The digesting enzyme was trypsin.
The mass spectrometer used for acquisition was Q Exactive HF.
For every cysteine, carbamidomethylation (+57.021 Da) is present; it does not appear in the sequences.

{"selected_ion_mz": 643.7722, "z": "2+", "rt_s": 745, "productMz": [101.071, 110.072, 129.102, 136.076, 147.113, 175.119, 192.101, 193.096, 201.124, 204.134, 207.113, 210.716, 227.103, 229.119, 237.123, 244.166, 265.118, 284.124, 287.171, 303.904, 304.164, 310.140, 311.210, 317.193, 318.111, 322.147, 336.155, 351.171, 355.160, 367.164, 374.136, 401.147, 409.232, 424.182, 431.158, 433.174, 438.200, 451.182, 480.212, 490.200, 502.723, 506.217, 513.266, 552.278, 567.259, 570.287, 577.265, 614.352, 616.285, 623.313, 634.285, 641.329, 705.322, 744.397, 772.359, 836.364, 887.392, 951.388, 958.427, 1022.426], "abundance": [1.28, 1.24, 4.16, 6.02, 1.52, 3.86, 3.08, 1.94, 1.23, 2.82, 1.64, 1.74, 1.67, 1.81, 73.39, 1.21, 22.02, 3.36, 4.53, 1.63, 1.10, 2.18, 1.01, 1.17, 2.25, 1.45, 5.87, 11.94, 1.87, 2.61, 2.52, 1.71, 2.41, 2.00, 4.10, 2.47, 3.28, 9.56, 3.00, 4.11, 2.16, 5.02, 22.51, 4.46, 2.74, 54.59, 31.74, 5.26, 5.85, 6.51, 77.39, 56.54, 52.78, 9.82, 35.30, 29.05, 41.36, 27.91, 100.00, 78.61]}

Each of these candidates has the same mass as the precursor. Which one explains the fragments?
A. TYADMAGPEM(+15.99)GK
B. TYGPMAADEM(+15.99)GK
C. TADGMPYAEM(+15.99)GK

Choose A, TYADMAGPEM(+15.99)GK.

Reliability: near certain, 99%
Labelled peaks:
m/z 147.113: y1
m/z 204.134: y2
m/z 351.171: y3
m/z 480.212: y4
m/z 577.265: y5
m/z 634.285: y6
m/z 705.322: y7
m/z 836.364: y8
m/z 951.388: y9
m/z 1022.426: y10
m/z 265.118: b2
m/z 336.155: b3
m/z 451.182: b4
m/z 129.102: y1-18
m/z 287.171: y3-64
m/z 513.266: y5-64
m/z 570.287: y6-64
m/z 641.329: y7-64
m/z 887.392: y9-64
m/z 958.427: y10-64
m/z 433.174: b4-18
m/z 237.123: a2
m/z 227.103: int(PE)
m/z 284.124: int(GPE)
m/z 318.111: int(ADM)
m/z 355.160: int(AGPE)
m/z 374.136: int(PEM(+15.99))
m/z 431.158: int(GPEM(+15.99))
m/z 136.076: imm. Y